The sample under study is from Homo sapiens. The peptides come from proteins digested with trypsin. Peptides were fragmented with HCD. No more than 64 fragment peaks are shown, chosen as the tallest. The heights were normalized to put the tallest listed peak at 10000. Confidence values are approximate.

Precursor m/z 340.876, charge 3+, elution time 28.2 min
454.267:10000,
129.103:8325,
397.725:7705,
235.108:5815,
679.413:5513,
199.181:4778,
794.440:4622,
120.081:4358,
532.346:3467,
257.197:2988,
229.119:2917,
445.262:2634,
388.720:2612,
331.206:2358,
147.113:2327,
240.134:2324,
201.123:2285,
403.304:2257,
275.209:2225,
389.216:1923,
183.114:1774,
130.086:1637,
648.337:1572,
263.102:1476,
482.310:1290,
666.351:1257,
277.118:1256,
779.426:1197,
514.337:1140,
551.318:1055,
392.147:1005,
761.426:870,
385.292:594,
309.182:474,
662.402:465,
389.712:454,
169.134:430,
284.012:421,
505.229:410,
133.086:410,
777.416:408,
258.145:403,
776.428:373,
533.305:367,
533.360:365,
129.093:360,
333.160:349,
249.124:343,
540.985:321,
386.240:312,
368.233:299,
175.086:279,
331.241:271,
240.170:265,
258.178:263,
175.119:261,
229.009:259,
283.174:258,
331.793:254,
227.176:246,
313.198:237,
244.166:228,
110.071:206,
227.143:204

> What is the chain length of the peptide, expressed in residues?
A total of 8 residues.

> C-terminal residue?
That is lysine (K).

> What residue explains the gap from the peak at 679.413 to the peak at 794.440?
Taking the difference yields 115.027, in agreement with aspartate (D), residue mass 115.027.

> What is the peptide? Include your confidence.
LLDFEKKK (0.99)

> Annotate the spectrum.
120.081 [immonium F]; 129.103 [y(1)-H2O]; 130.086 [y(1)-NH3]; 147.113 [y(1)]; 199.181 [a(2)]; 201.123 [int. LD-CO]; 227.143 [y(5)+++]; 227.176 [b(2)]; 229.119 [int. LD]; 235.108 [int. DF-CO]; 240.134 [int. EK-H2O]; 249.124 [int. FE-CO]; 257.197 [y(2)-H2O]; 258.145 [int. EK]; 263.102 [int. DF]; 275.209 [y(2)]; 277.118 [int. FE]; 331.206 [y(5)-H2O++]; 368.233 [int. EKK-H2O]; 385.292 [y(3)-H2O]; 386.240 [int. EKK]; 388.720 [y(6)-H2O++]; 392.147 [int. DFE]; 397.725 [y(6)++]; 403.304 [y(3)]; 445.262 [y(7)-H2O++]; 454.267 [y(7)++]; 505.229 [int. LDFE]; 514.337 [y(4)-H2O]; 532.346 [y(4)]; 533.305 [int. FEKK]; 679.413 [y(5)]; 776.428 [y(6)-H2O]; 777.416 [y(6)-NH3]; 794.440 [y(6)]